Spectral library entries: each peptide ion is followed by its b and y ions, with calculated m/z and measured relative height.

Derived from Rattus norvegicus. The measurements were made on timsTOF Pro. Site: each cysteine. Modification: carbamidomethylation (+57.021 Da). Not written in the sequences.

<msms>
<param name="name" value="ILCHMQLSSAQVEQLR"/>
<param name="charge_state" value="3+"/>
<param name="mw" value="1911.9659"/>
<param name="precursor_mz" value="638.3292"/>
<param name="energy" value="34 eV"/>
<mzs>392.186 416.262 524.265 535.760 545.304 644.373 655.305 772.431 783.364 843.468 896.448 900.448 930.500 983.480 1017.532</mzs>
<intensities>0.44 0.42 0.25 0.32 0.29 0.25 0.35 1.00 0.31 0.23 0.26 0.38 0.39 0.33 0.18</intensities>
<ion>"b6++" "y3" "b4" "b9++" "y4" "y5" "b5" "y6" "b6" "y7" "b7" "y15++" "y8" "b8" "y9"</ion>
</msms>

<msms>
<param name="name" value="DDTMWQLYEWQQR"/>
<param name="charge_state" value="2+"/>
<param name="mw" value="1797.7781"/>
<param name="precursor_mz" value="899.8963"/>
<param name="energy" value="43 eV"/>
<mzs>303.178 332.109 431.236 463.149 617.315 649.229 746.358 777.287 890.371 909.421 1022.505 1150.564 1182.477</mzs>
<intensities>0.48 0.70 0.77 0.42 1.00 0.71 0.48 0.63 0.21 0.43 0.56 0.10 0.28</intensities>
<ion>"y2" "b3" "y3" "b4" "y4" "b5" "y5" "b6" "b7" "y6" "y7" "y8" "b9"</ion>
</msms>

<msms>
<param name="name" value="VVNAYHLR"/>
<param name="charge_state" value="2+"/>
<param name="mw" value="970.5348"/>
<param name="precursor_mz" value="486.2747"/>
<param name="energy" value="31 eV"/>
<mzs>288.203 313.187 384.224 425.262 588.325 659.362 773.405 872.474</mzs>
<intensities>0.20 0.41 0.35 0.48 0.32 0.36 1.00 0.13</intensities>
<ion>"y2" "b3" "b4" "y3" "y4" "y5" "y6" "y7"</ion>
</msms>

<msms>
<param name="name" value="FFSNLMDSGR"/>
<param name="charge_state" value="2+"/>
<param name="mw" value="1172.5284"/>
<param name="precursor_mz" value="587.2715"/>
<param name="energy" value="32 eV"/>
<mzs>295.144 319.172 434.199 496.219 565.240 609.303 678.324 740.344 792.367 879.399 1026.467</mzs>
<intensities>0.22 0.42 0.22 0.25 0.43 0.22 0.18 0.10 0.26 1.00 0.13</intensities>
<ion>"b2" "y3" "y4" "b4" "y5" "b5" "y6" "b6" "y7" "y8" "y9"</ion>
</msms>

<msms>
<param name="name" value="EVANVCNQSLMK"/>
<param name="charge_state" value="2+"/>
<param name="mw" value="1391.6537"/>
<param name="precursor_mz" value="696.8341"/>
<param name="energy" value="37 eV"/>
<mzs>278.153 414.198 478.269 513.267 606.328 720.371 880.402 979.470 1093.513 1115.515 1164.550</mzs>
<intensities>1.00 0.53 0.50 0.23 0.09 0.26 0.83 0.73 0.37 0.30 0.22</intensities>
<ion>"y2" "b4" "y4" "b5" "y5" "y6" "y7" "y8" "y9" "b10" "y10"</ion>
</msms>

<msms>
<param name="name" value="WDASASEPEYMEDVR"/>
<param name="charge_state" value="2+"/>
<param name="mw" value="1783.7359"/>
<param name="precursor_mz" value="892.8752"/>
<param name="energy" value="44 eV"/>
<mzs>274.187 302.114 373.151 389.214 518.257 618.252 649.297 747.294 812.361 941.403 1038.456 1167.499 1254.531 1267.494 1325.568 1412.600</mzs>
<intensities>0.44 0.45 0.41 0.45 0.57 0.46 0.81 1.00 0.32 0.39 0.08 0.37 0.28 0.09 0.17 0.36</intensities>
<ion>"y2" "b2" "b3" "y3" "y4" "b6" "y5" "b7" "y6" "y7" "y8" "y9" "y10" "b11" "y11" "y12"</ion>
</msms>

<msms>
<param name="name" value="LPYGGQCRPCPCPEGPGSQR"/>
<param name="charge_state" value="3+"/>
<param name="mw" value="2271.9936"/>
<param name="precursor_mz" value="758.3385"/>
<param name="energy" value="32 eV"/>
<mzs>374.207 414.204 542.746 544.284 601.305 616.309 723.807 827.401 836.855 950.404 1031.936 1080.462 1084.484</mzs>
<intensities>0.54 0.76 1.00 0.67 0.78 0.60 0.99 0.62 0.79 0.56 0.65 0.73 0.75</intensities>
<ion>"b3" "y8++" "y10++" "y5" "y6" "b6" "b12++" "y8" "b14++" "y17++" "y18++" "y19++" "y10"</ion>
</msms>

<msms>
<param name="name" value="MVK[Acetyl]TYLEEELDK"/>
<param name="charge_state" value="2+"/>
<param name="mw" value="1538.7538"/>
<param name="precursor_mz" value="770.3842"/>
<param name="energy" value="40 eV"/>
<mzs>262.140 375.224 401.222 502.269 504.266 633.309 665.333 762.352 778.417 875.436 907.459 1036.502 1038.499 1139.547 1165.545 1309.652</mzs>
<intensities>0.30 0.51 1.00 0.31 0.37 0.51 0.25 0.29 0.37 0.40 0.21 0.16 0.21 0.58 0.25 0.17</intensities>
<ion>"y2" "y3" "b3" "b4" "y4" "y5" "b5" "y6" "b6" "y7" "b7" "b8" "y8" "y9" "b9" "y10"</ion>
</msms>

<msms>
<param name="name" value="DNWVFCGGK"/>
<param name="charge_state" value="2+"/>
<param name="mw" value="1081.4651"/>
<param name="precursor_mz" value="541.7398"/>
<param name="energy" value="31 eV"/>
<mzs>261.156 416.156 421.186 515.225 568.255 667.323 822.324 853.403</mzs>
<intensities>0.43 0.34 0.46 0.38 0.71 1.00 0.37 0.29</intensities>
<ion>"y3" "b3" "y4" "b4" "y5" "y6" "b6" "y7"</ion>
</msms>

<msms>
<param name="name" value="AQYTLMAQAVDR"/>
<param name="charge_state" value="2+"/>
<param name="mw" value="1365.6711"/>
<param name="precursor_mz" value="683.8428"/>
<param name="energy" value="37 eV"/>
<mzs>200.103 363.166 460.251 464.214 577.298 588.310 659.347 708.339 790.388 903.472 1004.519 1167.583</mzs>
<intensities>1.00 0.31 0.44 0.74 0.60 0.52 0.46 0.14 0.79 0.21 0.43 0.38</intensities>
<ion>"b2" "b3" "y4" "b4" "b5" "y5" "y6" "b6" "y7" "y8" "y9" "y10"</ion>
</msms>